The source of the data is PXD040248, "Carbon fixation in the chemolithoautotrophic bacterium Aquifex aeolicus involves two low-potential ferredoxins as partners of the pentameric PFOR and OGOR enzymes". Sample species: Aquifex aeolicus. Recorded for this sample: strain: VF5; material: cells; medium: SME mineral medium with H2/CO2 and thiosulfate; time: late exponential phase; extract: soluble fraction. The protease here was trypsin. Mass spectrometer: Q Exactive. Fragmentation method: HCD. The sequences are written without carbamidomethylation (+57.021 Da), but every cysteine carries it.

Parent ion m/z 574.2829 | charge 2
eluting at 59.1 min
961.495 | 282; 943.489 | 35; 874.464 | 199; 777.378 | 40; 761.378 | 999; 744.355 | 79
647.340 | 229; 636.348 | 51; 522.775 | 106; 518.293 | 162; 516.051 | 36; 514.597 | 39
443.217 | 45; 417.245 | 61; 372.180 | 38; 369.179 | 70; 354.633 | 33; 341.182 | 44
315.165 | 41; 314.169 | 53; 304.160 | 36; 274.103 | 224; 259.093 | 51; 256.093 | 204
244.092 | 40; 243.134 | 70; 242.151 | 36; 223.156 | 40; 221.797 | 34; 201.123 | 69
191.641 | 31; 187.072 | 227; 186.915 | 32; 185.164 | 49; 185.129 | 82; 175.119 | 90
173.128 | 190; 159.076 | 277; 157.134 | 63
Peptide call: DASINETLER, confident, 99%
PTMs: none | Calculated monoisotopic mass: 1146.5517 Da | Bond coverage: 8 of 9 | Source protein: UvrABC system protein B (uvrB, O67708) | Residues: 115-124 | Order not fixed by the main ion series: D1-A2
Fragment ions:
y6+ 761.378
y8+ 961.495
a2+ 159.076
y5+ 647.340
b2+ 187.072
b3+ 274.103
b3-H2O+ 256.093
y7+ 874.464
internal-SI-CO 173.128
y4+ 518.293
y1+ 175.119
y6-NH3+ 744.355
internal-LE 243.134
b4-H2O+ 369.179
internal-SI 201.123
y3+ 417.245
y5-H2O++ 315.165
internal-NE 244.092
y2+ 304.160
y8-H2O+ 943.489